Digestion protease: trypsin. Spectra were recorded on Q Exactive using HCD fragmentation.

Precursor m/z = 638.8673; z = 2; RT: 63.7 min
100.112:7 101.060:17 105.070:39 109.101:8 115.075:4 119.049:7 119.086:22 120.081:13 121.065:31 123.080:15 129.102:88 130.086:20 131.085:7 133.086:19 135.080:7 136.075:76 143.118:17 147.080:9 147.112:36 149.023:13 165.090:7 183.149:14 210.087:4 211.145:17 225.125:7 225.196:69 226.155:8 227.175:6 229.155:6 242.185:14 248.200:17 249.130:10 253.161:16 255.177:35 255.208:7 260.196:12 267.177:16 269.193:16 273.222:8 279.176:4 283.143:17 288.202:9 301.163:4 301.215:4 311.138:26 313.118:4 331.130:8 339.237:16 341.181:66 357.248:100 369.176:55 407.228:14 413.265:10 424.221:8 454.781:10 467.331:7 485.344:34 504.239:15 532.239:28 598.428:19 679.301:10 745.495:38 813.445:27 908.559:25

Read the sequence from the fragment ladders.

At charge 2+, a precursor m/z of 638.8673 gives a neutral mass of 1275.720 Da.

Here is the y series, read from the C-terminus and starting from water plus a proton (19.018):
y1 147.112: +128.094 = K
y2 260.196: +113.084 = L/I
y3 357.248: +97.052 = P
y4 485.344: +128.096 = K
y5 598.428: +113.084 = L/I
y6 745.495: +147.067 = F
y7 908.559: +163.064 = Y
The whole peptide (MH+) lies 368.17 above the last y ion, matching an unresolved gap

b ladder from the N-terminus, baseline proton = 1.007:
b? 369.176: +368.169 = an unresolved gap
b? 532.239: +163.063 = Y
b? 679.301: +147.062 = F

Together the steps give [gap 368.169]YFLKPLK, with each open stretch written as its mass. Any L could be I.

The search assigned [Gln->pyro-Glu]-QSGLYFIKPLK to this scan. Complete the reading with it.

- [Gln->pyro-Glu]-QSGL: calculated 368.170, observed 368.169
The peptide's calculated mass is 1275.723 Da.

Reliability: 99%
Fragment annotation: 357.248 (y3), 129.102 (y1-H2O), 136.075 (Imm-Y), 341.181 (a4), 369.176 (b4), 745.495 (y6), 147.112 (y1), 485.344 (y4), 532.239 (b5), 908.559 (y7), 130.086 (y1-NH3), 598.428 (y5), 339.237 (y3-H2O), 242.185 (y2-H2O), 120.081 (Imm-F), 260.196 (y2), 454.781 (y7^2), 679.301 (b6), 424.221 (internal-LYF), 467.331 (y4-H2O)